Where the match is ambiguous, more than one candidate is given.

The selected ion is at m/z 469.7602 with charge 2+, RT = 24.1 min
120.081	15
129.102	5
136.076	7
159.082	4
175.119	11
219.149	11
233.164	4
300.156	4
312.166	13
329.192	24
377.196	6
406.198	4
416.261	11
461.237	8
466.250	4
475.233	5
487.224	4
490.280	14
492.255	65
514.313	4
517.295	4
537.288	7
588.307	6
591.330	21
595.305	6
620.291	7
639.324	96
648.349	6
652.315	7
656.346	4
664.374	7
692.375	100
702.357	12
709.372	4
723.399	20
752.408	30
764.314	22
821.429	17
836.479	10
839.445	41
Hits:
* VFTTLAMR | 99%
Formula: C42H71N11O11S | Calculated mass: 937.5055 Da | Error: +0.3 ppm | Matched intensity: 36% | Bonds covered: 6 of 7 | From protein: 50S ribosomal protein L17 (PPAR00522_LOCUS12976, A0A7S0V9G9) | Protein positions: 91-98 | Observed mass: 937.506 Da | Stretches of unproven order: A6-M7
Peak labels: y_1 = 175.12 | y_3 = 377.20 | y_4 = 490.28 | y_5 = 591.33 | y_6 = 692.38 | y_7 = 839.45 | y_7-H2O = 821.43 | a_2 = 219.15 | immonium F = 120.08

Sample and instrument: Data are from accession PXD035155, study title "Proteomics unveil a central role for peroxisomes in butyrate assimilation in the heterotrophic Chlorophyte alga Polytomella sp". The sample material stems from Polytomella sp. SAG 198.80. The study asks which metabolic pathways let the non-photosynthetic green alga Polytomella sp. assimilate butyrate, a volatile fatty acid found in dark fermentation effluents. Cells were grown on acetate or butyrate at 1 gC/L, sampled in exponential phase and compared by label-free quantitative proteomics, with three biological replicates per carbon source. Conditions of this sample: strain: SAG 198.80; material: cells; medium: HBP medium with butyrate (1 gC/L); time: exponential growth phase. The protease here was trypsin. The measurements were made on Q Exactive HF.